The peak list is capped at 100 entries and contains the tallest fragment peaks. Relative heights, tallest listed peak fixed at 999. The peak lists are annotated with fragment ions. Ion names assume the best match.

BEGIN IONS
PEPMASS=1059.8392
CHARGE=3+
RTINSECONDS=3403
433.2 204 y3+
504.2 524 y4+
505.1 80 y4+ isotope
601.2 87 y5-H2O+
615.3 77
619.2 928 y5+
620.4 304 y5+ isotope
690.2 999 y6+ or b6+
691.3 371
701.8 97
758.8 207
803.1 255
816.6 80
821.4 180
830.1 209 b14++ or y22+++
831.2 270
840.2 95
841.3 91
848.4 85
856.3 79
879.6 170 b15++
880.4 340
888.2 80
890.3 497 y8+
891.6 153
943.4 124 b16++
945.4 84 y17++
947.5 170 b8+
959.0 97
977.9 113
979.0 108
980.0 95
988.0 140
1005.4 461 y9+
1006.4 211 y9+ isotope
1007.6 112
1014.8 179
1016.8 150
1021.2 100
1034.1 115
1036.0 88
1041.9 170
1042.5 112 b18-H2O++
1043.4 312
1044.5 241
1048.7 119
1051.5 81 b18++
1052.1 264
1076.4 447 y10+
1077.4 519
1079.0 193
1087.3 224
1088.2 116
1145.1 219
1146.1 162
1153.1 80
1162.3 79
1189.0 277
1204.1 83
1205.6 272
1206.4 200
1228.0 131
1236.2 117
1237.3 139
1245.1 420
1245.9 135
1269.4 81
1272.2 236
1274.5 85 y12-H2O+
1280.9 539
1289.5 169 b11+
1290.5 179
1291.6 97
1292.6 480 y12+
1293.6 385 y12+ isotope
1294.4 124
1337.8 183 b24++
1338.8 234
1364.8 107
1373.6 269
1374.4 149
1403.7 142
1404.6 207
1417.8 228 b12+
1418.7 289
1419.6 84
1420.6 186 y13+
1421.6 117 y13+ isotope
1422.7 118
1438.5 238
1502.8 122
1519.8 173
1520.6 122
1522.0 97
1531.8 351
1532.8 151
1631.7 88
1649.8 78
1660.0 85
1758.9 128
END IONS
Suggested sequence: MVALM(ox)QEKNDLQLQVQSEADSLADAEER (tentative) or M(ox)VALMQEKNDLQLQVQSEADSLADAEER (tentative)
Positional isomers that this scan does not fully resolve.
Organism: Mus musculus
Precursor neutral mass: 3176.496 Da

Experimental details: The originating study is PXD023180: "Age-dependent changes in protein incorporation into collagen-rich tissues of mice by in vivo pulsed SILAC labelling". Sample source (organism): Mus musculus. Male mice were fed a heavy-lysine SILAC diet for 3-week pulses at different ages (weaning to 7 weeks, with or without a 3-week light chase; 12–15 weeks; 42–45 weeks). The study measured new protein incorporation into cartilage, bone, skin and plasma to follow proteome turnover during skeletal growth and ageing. Experimental condition: treatment: pulsed SILAC heavy lysine diet. Enzymatic digestion was performed using trypsin. Fragmentation by CID. Fragment tolerance: 0.5 m/z.